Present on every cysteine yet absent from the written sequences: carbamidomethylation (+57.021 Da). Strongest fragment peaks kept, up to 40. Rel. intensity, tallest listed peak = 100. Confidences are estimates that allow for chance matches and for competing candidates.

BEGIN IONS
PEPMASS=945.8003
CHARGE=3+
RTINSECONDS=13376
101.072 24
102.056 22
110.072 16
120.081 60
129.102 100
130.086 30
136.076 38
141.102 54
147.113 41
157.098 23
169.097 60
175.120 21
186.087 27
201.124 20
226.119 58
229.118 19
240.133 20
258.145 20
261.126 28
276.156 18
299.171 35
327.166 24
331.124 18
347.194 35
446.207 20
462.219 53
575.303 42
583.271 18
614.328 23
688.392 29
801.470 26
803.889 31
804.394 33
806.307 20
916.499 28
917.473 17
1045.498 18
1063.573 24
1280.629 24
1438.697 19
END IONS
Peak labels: y1 +K = 147.113; y2 +E = 276.156; y3 +A = 347.194; y4 +D = 462.219; y5 +L = 575.303; y6 +L = 688.392; y7 +L = 801.470; y8 +D = 916.499; y9 +F = 1063.573; y11 +GC = 1280.629; y13 +GT = 1438.697; y15++ +PA = 803.889; b2 +GV = 157.098; b10 = 1045.498; y1-NH3 = 130.086; y2-H2O = 258.145; b3-H2O = 226.119; b6-NH3 = 583.271; a2 = 129.102; AP-CO internal = 141.102; AP internal = 169.097; GQ internal = 186.087; DL-CO internal = 201.124; DL internal = 229.118; APA internal = 240.133; IM(ox) internal = 261.126; LGQ internal = 299.171; PAGT internal = 327.166; SEN internal = 331.124; M(ox)LGQ internal = 446.207; imm(Q) = 101.072; imm(E) = 102.056; imm(F) = 120.081; y15++ isotope = 804.394
Best hit: GVSENIM(ox)LGQLAPAGTGCFDLLLDAEK (prob. 99%)
Molecular formula: C122H199N31O42S2
Calculated monoisotopic mass: 2834.3830 Da
Mass error: -1.4 ppm
Species: Homo sapiens
Order taken from the database: G1-V2, S3-Q10, L11-A12, P13-A14, G15-T16, G17-C18

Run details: The sample comes from Homo sapiens. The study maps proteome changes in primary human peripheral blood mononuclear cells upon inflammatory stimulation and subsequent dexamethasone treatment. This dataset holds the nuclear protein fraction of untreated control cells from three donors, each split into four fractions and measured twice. Experimental condition: material: peripheral blood mononuclear cells; treatment: untreated control; extract: nuclear proteins; method: Q Exactive LC-MS/MS. Protease for the digest: trypsin. Fragmentation | HCD.